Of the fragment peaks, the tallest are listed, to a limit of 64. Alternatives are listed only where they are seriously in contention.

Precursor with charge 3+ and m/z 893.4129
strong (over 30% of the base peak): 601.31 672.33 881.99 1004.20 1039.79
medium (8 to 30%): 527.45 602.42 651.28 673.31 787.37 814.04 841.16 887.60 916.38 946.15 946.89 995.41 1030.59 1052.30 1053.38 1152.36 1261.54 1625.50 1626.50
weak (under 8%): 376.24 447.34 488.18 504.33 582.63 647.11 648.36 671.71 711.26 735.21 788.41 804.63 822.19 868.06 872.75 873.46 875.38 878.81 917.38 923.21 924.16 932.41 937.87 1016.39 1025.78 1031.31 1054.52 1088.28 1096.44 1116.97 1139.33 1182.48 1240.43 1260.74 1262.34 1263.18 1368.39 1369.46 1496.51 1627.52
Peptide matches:
#1 (+229.16)-EEC(+57.02)SSTESTQQEHEDAPGAK(+229.16) (very high)
Share of listed intensity explained: 82%
Bonds covered: 18 of 19
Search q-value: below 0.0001
Protein match: Pleckstrin homology-like domain family B member 1 (Phldb1, Q6PDH0)
Position in protein: 694-713
Ion assignments:
1004.20 b_15^2
1039.79 b_16^2
601.31 y_4
672.33 y_5
881.99 b_13^2
787.37 y_6
946.89 b_14^2
602.42 y_4 iso1
887.60 prec-18^3
1053.38 y_8
814.04 y_13^2
916.38 y_7
673.31 y_5 iso1
527.45 y_8^2
1052.30 b_7
1625.50 b_12
1152.36 b_19^2
1626.50 b_12 iso1
1030.59 b_16-18^2
788.41 y_6 iso1
917.38 y_7 iso1
878.81 y_14^2
376.24 y_1
1368.39 b_10
504.33 y_3
1139.33 b_8
1369.46 b_10 iso1
1496.51 b_11
1240.43 b_9
447.34 y_2
488.18 b_2
1054.52 y_8 iso1
1182.48 y_9
1016.39 y_17^2
923.21 b_6
872.75 b_13-18^2
822.19 b_5
735.21 b_4

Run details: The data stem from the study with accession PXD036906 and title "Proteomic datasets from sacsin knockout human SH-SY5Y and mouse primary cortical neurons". The origin of the sample is Mus musculus. The peptides come from proteins digested with trypsin. The fragmentation method was CID. Fragment m/z values are accurate only to about 0.5.